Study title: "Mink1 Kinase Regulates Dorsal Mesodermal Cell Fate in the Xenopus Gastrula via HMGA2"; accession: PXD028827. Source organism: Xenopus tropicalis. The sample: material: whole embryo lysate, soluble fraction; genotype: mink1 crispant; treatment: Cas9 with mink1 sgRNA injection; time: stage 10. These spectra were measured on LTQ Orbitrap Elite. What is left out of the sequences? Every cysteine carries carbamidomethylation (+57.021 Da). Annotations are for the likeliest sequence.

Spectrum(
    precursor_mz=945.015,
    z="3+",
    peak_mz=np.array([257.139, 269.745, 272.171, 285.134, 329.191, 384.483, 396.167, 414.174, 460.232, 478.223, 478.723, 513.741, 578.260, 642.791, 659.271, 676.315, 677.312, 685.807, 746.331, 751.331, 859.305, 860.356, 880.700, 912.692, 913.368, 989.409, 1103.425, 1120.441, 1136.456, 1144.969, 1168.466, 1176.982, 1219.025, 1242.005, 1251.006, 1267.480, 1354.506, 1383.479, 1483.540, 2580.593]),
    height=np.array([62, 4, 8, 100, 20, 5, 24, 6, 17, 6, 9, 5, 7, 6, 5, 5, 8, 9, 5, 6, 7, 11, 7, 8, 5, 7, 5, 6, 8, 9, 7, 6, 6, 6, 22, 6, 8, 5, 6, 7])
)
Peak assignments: 272.17 is y2 +PR, 329.19 is y3 +G, 460.23 is y4 +M, 676.32 is y6 +SE, 285.13 is b2 +HF, 414.17 is b3 +E, 659.27 is b6 +STG, 860.36 is y8-H3PO4, 1267.48 is y11-H3PO4, 1354.51 is y12-H3PO4, 396.17 is b3-H2O, 478.22 is b9-H3PO4++, 513.74 is b10-H3PO4++, 578.26 is b11-H3PO4++, 685.81 is b14-H3PO4++, 751.33 is b15-H3PO4++, 257.14 is a2
What it could be:
- HFESTGRAS(ph)AEGASMM(ox)EDS(ph)SEMGPR | 0.70
- HFESTGRAS(ph)AEGASM(ox)MEDS(ph)SEMGPR | 0.15
- HFES(ph)TGRASAEGASM(ox)MEDS(ph)SEMGPR | 0.10
Localization is not certain.
Neutral mass: 2832.023 Da